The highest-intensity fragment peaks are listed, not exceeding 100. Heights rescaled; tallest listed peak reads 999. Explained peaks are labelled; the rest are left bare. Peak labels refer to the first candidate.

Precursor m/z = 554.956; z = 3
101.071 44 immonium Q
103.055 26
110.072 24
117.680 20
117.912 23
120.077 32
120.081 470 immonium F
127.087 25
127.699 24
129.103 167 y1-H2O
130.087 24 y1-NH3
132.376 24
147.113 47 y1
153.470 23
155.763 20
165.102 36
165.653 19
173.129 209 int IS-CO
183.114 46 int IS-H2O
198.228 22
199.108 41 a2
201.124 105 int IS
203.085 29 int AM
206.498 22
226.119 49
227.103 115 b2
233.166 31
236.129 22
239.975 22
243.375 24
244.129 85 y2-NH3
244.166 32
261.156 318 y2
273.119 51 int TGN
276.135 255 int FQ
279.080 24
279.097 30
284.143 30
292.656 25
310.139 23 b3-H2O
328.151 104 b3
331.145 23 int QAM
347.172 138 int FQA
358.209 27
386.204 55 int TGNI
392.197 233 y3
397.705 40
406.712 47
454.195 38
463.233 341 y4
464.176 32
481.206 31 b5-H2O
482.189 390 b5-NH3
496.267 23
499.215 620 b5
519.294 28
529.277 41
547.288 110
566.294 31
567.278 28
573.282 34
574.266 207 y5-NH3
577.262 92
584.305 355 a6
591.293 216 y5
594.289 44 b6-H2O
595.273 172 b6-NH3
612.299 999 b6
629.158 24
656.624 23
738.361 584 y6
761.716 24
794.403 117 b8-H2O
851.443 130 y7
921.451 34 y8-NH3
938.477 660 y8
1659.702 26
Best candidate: PETGNIISLFQAMNK - 99%
Modifications: none
Chemical formula: C73H119N19O23S
Calculated monoisotopic mass: 1661.8447 Da
Intensity explained: 85%
Protein: Desmoplakin (DSP, P15924)
Protein positions: 2342-2356
Neutral mass: 1661.846 Da
Stretches of unproven order: P1-E2, G4-N5

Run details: Species: Homo sapiens. These are HCD spectra.